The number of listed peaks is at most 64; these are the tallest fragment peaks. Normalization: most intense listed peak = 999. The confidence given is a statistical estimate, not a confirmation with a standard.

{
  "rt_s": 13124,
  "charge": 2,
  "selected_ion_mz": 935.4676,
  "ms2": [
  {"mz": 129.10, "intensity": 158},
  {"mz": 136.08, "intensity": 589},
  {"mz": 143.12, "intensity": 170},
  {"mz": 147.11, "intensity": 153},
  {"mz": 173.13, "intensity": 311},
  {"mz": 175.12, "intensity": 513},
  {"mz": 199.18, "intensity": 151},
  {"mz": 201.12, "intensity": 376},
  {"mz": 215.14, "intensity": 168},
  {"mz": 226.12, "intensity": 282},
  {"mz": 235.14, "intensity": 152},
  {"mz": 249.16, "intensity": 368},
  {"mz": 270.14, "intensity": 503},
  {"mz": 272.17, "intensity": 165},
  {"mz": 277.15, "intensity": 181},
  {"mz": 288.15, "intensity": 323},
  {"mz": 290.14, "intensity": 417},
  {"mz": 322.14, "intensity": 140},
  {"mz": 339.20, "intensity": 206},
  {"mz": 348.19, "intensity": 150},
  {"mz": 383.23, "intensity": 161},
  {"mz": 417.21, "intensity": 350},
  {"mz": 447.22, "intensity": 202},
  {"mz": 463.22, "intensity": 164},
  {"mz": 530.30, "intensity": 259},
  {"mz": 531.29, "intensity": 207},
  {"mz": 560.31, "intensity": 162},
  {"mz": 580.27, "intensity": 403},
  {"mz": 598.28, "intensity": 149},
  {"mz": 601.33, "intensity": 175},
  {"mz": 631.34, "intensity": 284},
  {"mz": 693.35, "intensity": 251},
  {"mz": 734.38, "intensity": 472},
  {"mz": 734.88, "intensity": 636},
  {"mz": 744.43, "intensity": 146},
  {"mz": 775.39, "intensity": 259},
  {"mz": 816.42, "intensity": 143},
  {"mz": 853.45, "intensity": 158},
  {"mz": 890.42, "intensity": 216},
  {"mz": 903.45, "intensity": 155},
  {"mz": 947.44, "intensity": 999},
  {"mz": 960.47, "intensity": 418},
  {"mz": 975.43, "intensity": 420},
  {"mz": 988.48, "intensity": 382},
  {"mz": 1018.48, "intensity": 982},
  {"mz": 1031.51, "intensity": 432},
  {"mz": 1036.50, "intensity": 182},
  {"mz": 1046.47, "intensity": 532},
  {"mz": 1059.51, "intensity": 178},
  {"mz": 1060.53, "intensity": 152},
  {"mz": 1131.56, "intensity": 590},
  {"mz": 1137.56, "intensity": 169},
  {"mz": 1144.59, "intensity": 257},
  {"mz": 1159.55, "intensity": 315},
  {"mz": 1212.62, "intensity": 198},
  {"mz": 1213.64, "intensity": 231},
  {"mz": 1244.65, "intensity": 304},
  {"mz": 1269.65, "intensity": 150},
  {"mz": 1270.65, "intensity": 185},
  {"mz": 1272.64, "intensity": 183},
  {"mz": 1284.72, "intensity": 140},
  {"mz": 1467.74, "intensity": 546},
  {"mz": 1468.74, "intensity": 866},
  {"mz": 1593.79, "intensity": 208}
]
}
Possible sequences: no confident match
Observed mass: 1868.921 Da

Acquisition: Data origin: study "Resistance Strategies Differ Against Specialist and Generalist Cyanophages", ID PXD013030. Experimental condition: organism: Synechococcus; treatment: cyanophage infection. Peptides were generated by digestion with trypsin. These are HCD spectra acquired on Q Exactive.